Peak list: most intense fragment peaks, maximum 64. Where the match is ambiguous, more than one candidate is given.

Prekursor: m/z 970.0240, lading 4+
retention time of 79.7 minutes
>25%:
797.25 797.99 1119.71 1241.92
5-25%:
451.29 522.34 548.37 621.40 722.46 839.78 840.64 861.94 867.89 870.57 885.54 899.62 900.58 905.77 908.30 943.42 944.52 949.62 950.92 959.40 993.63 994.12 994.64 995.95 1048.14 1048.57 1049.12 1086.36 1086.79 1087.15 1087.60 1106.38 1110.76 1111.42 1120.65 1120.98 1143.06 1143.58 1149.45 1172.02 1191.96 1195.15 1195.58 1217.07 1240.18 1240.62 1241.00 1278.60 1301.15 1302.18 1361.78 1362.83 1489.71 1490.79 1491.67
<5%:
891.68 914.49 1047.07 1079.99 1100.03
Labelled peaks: 451.29 is y1 +K(tmtpro), 522.34 is y2 +A, 621.40 is y3 +V, 899.62 is y5 +YD, 1361.78 is y9, 1195.15 is y15²⁺, 797.25 is y15³⁺, 943.42 is y19³⁺, 1111.42 is y23³⁺, 1489.71 is b10, 839.78 is b16³⁺, 993.63 is b20³⁺, 1362.83 is y9 M+1, 1490.79 is b10 M+1
What it could be:
- (tmtpro)-QLVNMC(cam)INPDPEK(tmtpro)RPDVTYVYDVAK(tmtpro) (good, 90%)
Mods: a TMTpro tag on the N-terminus, carbamidomethylation on C6, a TMTpro tag on K13 and a TMTpro tag on K25
Calculated monoisotopic mass: 3876.0736 Da
Error: -1.7 ppm
Share of listed intensity explained: 34%
Taxon: Homo sapiens
Measured neutral mass: 3876.067 Da
Residues whose order the peaks leave open: Q1-L2, V3-C6, I7-D10, P11-D16, V17-V20, Y21-D22

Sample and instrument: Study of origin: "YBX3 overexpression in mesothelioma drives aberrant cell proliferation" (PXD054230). Sample: Homo sapiens. Sample details: material: cultured cells; mixed conditions: mesothelioma patient-derived cell lines 7T, 8T, 13T and healthy primary control cells. Peptides were produced with trypsin as the protease. Mass spectrometer Orbitrap Fusion Lumos, fragmentation CID. Fragment masses are of low resolution, good to about 0.5 m/z.